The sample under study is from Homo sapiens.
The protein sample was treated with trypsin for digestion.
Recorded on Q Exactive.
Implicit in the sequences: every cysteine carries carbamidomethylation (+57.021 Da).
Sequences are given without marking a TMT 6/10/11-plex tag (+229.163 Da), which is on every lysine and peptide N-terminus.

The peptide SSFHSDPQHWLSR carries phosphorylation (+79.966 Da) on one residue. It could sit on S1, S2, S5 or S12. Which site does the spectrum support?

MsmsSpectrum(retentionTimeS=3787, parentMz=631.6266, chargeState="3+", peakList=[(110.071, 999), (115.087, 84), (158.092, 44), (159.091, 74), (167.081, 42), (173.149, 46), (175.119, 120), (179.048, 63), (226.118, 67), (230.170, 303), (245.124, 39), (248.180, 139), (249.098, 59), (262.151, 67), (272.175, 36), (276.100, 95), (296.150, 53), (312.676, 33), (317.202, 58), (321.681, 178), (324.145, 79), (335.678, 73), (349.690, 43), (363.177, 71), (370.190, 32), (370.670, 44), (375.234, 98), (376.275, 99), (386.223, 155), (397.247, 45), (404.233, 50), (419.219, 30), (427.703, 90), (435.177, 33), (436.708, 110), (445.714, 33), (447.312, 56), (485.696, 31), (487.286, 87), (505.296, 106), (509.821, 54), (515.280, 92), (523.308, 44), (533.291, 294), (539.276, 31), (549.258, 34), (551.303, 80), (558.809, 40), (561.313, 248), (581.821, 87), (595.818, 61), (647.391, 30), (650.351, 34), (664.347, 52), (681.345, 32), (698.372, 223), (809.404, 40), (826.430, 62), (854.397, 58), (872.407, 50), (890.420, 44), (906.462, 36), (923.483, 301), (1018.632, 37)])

With the modification at S5, the peptide reads SSFHS(+79.97)DPQHWLSR. It is S5, and not S2, that fits b2 at 404.233 and b3 at 551.303. Evidence: b1 at 317.202, b2 at 404.233 and b3 at 551.303. Fits S5. Does not fit S1. y4 at 561.313, y5 at 698.372 and y7 at 923.483: consistent with S5, not with S12.

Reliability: 0.90
Alternatives: SS(+79.97)FHSDPQHWLSR, probability 0.05
Matched peaks, assuming the first: 175.12 [y1], 262.15 [y2], 375.23 [y3], 561.31 [y4], 698.37 [y5], 349.69 [y5^2], 826.43 [y6], 923.48 [y7], 317.20 [b1], 404.23 [b2], 551.30 [b3], 485.70 [b6^2], 158.09 [y1-NH3], 245.12 [y2-NH3], 681.35 [y5-NH3], 809.40 [y6-NH3], 906.46 [y7-NH3], 386.22 [b2-H2O], 533.29 [b3-H2O], 335.68 [b4-H2O^2], 872.41 [b6-H3PO4], 436.71 [b6-H3PO4^2], 549.26 [b8-H3PO4^2], 523.31 [a3], 226.12 [PQ internal], 296.15 [HW-CO internal], 324.15 [HW internal], 363.18 [PQH internal], 110.07 [imm. H], 159.09 [imm. W], 230.17 [intact tag]